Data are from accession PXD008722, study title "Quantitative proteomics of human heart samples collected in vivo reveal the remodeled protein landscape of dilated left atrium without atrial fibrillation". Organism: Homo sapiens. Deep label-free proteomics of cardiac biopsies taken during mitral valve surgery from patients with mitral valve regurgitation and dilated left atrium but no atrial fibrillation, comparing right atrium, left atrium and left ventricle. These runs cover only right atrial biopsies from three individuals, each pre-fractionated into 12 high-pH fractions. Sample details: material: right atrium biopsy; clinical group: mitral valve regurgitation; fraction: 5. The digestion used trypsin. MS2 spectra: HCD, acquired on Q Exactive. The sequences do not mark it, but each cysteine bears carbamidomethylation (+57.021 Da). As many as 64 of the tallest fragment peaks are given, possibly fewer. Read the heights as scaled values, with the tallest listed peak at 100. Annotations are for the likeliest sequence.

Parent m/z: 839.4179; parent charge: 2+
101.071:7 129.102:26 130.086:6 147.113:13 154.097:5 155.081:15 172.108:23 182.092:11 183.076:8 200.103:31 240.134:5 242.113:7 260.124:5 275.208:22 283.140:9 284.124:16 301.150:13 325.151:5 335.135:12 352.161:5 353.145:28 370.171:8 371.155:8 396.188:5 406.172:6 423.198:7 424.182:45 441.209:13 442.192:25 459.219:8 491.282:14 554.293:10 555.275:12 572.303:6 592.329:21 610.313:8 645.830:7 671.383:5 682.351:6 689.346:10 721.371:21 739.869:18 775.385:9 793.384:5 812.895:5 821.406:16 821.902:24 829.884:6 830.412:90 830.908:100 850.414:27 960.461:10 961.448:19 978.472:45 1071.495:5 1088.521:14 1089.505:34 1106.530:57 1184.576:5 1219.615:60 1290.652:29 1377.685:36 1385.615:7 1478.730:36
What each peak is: y1 +K at 147.113, y2 +K at 275.208, y4 +SE at 491.282, y5 +T at 592.329, y6 +E at 721.371, y7 +E at 850.414, y8 +Q at 978.472, y9 +Q at 1106.530, y10 +L at 1219.615, y10²⁺ at 610.313, y11 +A at 1290.652, y11²⁺ at 645.830, y12 +S at 1377.685, y12²⁺ at 689.346, y13 +T at 1478.730, y13²⁺ at 739.869, y14²⁺ +A at 775.385, b2 +QA at 200.103, b3 +T at 301.150, b5 +SA at 459.219, b6 +L at 572.303, y1-H2O at 129.102, y1-NH3 at 130.086, y8-H2O at 960.461, y8-NH3 at 961.448, y9-H2O at 1088.521, y9-NH3 at 1089.505, b2-H2O at 182.092, b2-NH3 at 183.076, b3-H2O at 283.140, b3-NH3 at 284.124, b4-H2O at 370.171, b4-NH3 at 371.155, b5-H2O at 441.209, b5-NH3 at 442.192, b6-H2O at 554.293, b6-NH3 at 555.275, b7-H2O at 682.351, b13-H2O at 1385.615, a1 at 101.071, a2 at 172.108, p-H2O²⁺ at 830.412, p-NH3²⁺ at 830.908, ATS-H2O internal at 242.113, ATS internal at 260.124
Candidate peptides:
- QATSALQQEETSEKK (almost certain, 99%)
Modified residues: none
Chemical formula: C68H116N20O29
Theoretical neutral mass: 1676.8217 Da
Share of listed intensity explained: 82%
Backbone bonds with an ion: 13 of 14
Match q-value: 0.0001
Protein: Myomesin-1 (MYOM1, P52179)
Position in protein: 225-239
Taxon: Homo sapiens
Measured neutral mass: 1676.821 Da
Residues whose order the peaks leave open: S12-E13